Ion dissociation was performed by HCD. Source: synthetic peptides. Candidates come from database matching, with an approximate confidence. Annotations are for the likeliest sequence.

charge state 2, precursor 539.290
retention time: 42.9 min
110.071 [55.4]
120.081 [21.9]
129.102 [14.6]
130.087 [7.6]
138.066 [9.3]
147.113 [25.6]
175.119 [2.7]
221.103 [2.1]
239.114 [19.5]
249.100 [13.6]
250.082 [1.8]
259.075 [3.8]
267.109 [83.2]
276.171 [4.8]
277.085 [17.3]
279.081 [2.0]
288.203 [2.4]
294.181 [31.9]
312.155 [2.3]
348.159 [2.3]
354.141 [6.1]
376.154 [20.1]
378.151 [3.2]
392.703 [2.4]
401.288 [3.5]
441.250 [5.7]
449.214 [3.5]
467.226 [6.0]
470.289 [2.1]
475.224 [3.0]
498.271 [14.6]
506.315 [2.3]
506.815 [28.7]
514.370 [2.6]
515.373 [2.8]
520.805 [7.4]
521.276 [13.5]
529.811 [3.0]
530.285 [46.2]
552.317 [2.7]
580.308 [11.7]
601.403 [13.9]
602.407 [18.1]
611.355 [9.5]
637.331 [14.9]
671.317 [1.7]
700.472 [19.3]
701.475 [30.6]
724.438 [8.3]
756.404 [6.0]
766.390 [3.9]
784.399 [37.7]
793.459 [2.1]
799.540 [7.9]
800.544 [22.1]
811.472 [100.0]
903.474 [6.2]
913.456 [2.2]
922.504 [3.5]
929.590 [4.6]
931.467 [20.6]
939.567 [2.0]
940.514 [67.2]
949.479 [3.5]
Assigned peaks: 110.071 immonium H; 120.081 immonium F; 129.102 y(1)-H2O; 130.087 y(1)-NH3; 147.113 y(1); 239.114 a(2); 249.100 b(2)-H2O; 267.109 b(2); 276.171 y(2)-H2O; 294.181 y(2); 354.141 b(3); 392.703 b(7) 2+; 441.250 y(3); 449.214 b(4)-H2O; 467.226 b(4); 498.271 y(4); 530.285 precursor-H2O 2+; 552.317 a(5); 580.308 b(5); 611.355 y(5); 637.331 b(6); 724.438 y(6); 756.404 a(7); 766.390 b(7)-H2O; 784.399 b(7); 793.459 y(7)-H2O; 811.472 y(7); 903.474 a(8); 913.456 b(8)-H2O; 922.504 y(8)-H2O; 931.467 b(8); 940.514 y(8)
Possible peptides:
- HESLLGFFK (0.99)
Molecular formula: C52H76N12O13
Calculated monoisotopic mass: 1076.5655 Da
Precursor neutral mass: 1076.565 Da